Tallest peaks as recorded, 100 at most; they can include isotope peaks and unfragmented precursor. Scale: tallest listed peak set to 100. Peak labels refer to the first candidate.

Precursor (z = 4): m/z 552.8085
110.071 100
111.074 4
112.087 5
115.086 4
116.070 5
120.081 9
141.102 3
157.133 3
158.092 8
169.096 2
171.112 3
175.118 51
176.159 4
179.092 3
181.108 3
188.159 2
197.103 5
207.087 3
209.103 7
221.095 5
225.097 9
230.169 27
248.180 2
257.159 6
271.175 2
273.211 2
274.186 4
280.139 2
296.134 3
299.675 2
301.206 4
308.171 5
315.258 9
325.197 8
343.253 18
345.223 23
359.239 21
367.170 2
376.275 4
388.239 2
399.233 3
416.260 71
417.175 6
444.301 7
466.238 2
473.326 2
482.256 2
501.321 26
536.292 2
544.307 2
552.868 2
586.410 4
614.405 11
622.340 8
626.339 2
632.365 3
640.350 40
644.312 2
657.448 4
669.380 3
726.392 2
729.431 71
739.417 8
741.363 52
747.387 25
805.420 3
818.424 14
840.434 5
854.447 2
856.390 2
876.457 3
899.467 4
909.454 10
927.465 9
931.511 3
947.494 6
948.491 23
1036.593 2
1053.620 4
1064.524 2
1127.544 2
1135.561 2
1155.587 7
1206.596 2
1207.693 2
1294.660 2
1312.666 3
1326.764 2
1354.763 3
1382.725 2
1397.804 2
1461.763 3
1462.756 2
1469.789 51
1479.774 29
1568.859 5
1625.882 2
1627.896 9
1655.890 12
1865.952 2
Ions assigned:
mz,ion
175.118,y1
274.186,y2
345.223,y3
416.260,y4
640.350,y6
739.417,y7
854.447,y8
1155.587,y11
1382.725,y13
1479.774,y14
1865.952,y18
343.253,b1
444.301,b2
501.321,b3
614.405,b4
729.431,b5
1053.620,b8
1207.693,b10
1354.763,b11
1469.789,b12
1568.859,b13
1655.890,b14
158.092,y1-NH3
257.159,y2-NH3
399.233,y4-NH3
536.292,y5-NH3
622.340,y6-H2O
1294.660,y12-NH3
1461.763,y14-H2O
1036.593,b8-NH3
726.392,b12-H2O++
315.258,a1
473.326,a3
586.410,a4
1326.764,a11
1627.896,a14
141.102,int. PA-CO
169.096,int. PA
171.112,int. GL
181.108,int. HA-CO
197.103,int. SH-CO
207.087,int. SH-H2O
209.103,int. HA
225.097,int. SH
280.139,int. HAA
296.134,int. SHA
325.197,int. PAR
367.170,int. SHAA
417.175,int. PGFD
626.339,int. PARPGF
110.071,imm(H)
112.087,imm(R-NH3)
120.081,imm(F)
230.169,whole tag
111.074,imm(H) isotope
1462.756,y14-H2O isotope
Match: (tmt)-ITGLDPARPGFDVSHAAVR (0.99)
Mass error: +1.6 ppm | Order taken from the database: A7-R8, P9-G10

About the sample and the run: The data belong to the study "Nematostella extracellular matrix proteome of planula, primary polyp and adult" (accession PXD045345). The sample was obtained from Nematostella vectensis. Sample details: material: decellularized mesoglea (extracellular matrix). Digestion was done with trypsin. The data come from Q Exactive.